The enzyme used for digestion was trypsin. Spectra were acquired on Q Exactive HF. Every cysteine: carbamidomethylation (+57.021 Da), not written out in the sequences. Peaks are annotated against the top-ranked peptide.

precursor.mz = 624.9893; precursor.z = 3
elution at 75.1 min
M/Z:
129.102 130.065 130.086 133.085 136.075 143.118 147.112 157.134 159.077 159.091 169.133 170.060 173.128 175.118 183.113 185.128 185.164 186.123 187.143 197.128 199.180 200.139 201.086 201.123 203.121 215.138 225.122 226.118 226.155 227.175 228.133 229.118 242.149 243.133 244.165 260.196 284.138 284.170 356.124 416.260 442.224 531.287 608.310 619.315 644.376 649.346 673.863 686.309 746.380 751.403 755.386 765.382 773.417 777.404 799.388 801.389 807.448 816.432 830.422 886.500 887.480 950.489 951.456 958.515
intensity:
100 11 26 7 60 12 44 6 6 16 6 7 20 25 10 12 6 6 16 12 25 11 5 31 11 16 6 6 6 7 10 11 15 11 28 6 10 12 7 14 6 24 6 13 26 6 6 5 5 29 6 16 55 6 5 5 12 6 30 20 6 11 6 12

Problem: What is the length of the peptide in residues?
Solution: Peptide length = 16 residues.

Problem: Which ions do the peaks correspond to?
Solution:
773.42,y6
644.38,y5
175.12,y1
531.29,y4
886.50,y7
242.15,b2
416.26,y3
619.32,precursor-17(3+)
442.22,b4
225.12,b2-17
799.39,b7

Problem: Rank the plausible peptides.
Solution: IQAELEDSTIELDLQR (0.99)